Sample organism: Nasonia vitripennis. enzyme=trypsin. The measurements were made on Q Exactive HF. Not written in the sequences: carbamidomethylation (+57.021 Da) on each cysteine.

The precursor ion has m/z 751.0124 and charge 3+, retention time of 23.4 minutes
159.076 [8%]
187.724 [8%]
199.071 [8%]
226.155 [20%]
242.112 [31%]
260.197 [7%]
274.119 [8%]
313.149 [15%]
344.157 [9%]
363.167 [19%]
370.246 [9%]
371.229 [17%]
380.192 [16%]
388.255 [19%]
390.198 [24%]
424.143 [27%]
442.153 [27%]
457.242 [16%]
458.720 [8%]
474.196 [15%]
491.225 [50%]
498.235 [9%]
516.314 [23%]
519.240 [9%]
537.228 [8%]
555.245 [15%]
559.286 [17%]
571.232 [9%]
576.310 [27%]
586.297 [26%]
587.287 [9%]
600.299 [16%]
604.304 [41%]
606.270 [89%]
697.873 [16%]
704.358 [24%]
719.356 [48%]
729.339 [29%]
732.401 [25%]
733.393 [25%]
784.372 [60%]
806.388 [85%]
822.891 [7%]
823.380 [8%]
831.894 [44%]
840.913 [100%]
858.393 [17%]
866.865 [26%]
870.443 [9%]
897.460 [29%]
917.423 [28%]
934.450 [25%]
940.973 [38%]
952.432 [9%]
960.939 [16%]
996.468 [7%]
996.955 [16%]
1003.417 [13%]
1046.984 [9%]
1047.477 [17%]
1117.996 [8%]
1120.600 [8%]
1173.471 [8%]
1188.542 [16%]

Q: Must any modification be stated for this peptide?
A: None to report.

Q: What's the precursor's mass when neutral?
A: The neutral mass is 2250.015 Da, from (m/z − 1.00728) × 3.

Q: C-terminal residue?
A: K, lysine.

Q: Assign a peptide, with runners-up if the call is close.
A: GTTAEEPKSESAEQSLSENEK
How sure: 0.99

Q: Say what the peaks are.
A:
- y5, 606.270
- y7, 806.388
- y6, 719.356
- y15^2, 831.894
- b3-18, 242.112
- y8-17, 917.423
- y8, 934.450
- y3, 390.198
- b17-17^2, 858.393
- y19^2 13C, 1047.477
- b12, 1188.542
- int PKSESA, 600.299
- y17^2, 960.939
- b4-18, 313.149
- y4, 519.240
- y19^2, 1046.984
- b6-18, 571.232
- y17-17^2, 952.432
- y8-18^2, 458.720
- b2, 159.076
- b16^2, 823.380
- y18^2, 996.468
- y15-18^2, 822.891

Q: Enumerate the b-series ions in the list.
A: b2, b12 and b16.

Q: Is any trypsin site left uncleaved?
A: The missed-cleavage count is 1, with no cut after K8.

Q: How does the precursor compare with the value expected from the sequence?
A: The computed m/z is 751.0118; the error is therefore +0.8 ppm.